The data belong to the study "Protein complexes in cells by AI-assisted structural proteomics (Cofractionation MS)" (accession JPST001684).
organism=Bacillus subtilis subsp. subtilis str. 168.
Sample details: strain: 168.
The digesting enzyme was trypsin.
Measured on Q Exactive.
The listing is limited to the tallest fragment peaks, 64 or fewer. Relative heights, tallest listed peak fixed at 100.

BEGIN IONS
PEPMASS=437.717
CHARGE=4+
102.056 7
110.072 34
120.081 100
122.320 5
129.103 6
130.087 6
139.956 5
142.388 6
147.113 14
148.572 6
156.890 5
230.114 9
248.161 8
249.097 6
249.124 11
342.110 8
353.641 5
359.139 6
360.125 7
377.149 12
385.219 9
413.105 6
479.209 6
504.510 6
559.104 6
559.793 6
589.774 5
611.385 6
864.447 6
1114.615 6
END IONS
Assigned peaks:
- 147.113: y1
- 248.161: y2
- 385.219: y3
- 611.385: y5
- 230.114: b2
- 377.149: b3
- 129.103: y1-18
- 130.087: y1-17
- 359.139: b3-18
- 360.125: b3-17
- 102.056: imm(E)
- 110.072: imm(H)
- 120.081: imm(F)
Best candidate: QTM(ox)FAEFEHLIHTK
Certainty: highly likely, 90%
Alternatives: none close
Chemical formula: C79H118N20O23S
Calculated mass: 1746.8399 Da
Organism: Bacillus subtilis
Precursor neutral mass: 1746.839 Da
Residues the ladder does not order: Q1-T2, F4-H9